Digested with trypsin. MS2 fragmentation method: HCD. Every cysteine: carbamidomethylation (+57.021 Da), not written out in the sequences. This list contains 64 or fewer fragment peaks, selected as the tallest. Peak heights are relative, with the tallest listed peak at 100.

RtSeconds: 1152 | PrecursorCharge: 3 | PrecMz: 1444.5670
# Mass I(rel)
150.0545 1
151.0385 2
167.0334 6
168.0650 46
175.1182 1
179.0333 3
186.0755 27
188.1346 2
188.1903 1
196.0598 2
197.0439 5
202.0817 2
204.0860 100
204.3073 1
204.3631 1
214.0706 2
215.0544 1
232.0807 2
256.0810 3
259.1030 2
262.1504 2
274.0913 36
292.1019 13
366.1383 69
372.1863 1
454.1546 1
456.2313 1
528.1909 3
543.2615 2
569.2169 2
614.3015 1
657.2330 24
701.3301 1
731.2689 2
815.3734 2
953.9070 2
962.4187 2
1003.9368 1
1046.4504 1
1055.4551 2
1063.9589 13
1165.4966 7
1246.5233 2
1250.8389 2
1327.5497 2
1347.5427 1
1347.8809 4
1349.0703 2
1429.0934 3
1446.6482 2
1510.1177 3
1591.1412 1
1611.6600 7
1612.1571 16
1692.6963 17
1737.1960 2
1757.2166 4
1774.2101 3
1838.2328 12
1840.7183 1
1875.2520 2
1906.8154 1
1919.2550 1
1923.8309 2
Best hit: NSGLYTCQAN(+2407.85)NSASGHSR
Chance of being right: 0.90
Runners-up: none
Modifications: an N-glycan of composition HexNAc5Hex5NeuAc2 on N10
Error: -0.4 ppm
Intensity explained: 74%
Cleavages seen: 10 of 17
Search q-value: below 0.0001
Measured neutral mass: 4330.679 Da
Fragment matches:
* 168.0650 = HexNAc-2H2O
* 175.1182 = y1
* 186.0755 = HexNAc-H2O
* 202.0817 = b2
* 204.0860 = HexNAc
* 259.1030 = b3
* 262.1504 = y2
* 274.0913 = NeuAc-H2O
* 292.1019 = NeuAc
* 366.1383 = HexHexNAc
* 372.1863 = b4
* 456.2313 = y4
* 528.1909 = Hex2HexNAc
* 543.2615 = y5
* 614.3015 = y6
* 657.2330 = HexHexNAcNeuAc
* 701.3301 = y7
* 815.3734 = y8
* 962.4187 = Y0++
* 1063.9589 = Y1++
* 1165.4966 = Y2++
* 1246.5233 = Y3++
* 1327.5497 = Y4++
* 1923.8309 = Y0